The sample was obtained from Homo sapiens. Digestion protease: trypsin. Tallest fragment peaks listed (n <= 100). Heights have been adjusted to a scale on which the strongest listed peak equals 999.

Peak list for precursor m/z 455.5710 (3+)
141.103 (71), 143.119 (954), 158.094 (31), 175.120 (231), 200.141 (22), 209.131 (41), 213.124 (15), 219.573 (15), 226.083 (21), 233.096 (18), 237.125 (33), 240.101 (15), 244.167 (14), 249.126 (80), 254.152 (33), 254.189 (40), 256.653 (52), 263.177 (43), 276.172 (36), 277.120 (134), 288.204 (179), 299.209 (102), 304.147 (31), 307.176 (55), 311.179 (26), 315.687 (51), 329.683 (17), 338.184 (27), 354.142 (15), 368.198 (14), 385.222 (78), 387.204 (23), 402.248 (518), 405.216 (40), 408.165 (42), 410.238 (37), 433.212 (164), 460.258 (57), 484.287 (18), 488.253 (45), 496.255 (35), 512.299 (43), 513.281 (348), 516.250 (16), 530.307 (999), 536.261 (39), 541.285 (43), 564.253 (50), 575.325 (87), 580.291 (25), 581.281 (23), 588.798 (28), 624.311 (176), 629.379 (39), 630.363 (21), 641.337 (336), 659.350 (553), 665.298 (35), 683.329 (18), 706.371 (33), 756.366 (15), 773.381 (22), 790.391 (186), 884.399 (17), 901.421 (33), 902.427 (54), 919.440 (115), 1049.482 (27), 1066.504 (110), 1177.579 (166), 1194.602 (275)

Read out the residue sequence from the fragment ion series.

The 3+ precursor ion, m/z 455.5710, has neutral mass 1363.691 Da.

y ladder from the C-terminus, baseline water + proton = 19.018:
y1 175.120: +156.102 = R
y2 288.204: +113.084 = L/I
y3 402.248: +114.044 = N
y4 530.307: +128.059 = Q
y5 659.350: +129.043 = E
y6 790.391: +131.041 = M
y7 919.440: +129.049 = E
y8 1066.504: +147.064 = F
y9 1194.602: +128.098 = K
What is left from the last y ion to MH+: 170.10 = L/I with the terminal +57.02

Here is the b series, read from the N-terminus and starting from a proton (1.007):
b(n) 299.209: +298.202 = an unassigned stretch
b(n) 575.325: +276.116 = a gap that may be E + F (this step gives no order)

For the matched peptide, [Carbamidomethyl]-IKFEMEQNLR, the calculated mass is 1363.692 Da. These steps cannot tell L from I.

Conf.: 85%
Peak assignments: 175.120 [y1] | 288.204 [y2] | 402.248 [y3] | 530.307 [y4] | 659.350 [y5] | 790.391 [y6] | 919.440 [y7] | 1066.504 [y8] | 1194.602 [y9] | 299.209 [b2] | 575.325 [b4] | 158.094 [y1-NH3] | 385.222 [y3-NH3] | 512.299 [y4-H2O] | 513.281 [y4-NH3] | 641.337 [y5-H2O] | 901.421 [y7-H2O] | 1049.482 [y8-NH3] | 1177.579 [y9-NH3] | 588.798 [y9-H2O(2+)] | 141.103 [b2-H2O(2+)] | 143.119 [a1] | 249.126 [int FE-CO] | 276.172 [int KF] | 277.120 [int FE] | 387.204 [int KFE-H2O] | 405.216 [int KFE] | 536.261 [int KFEM]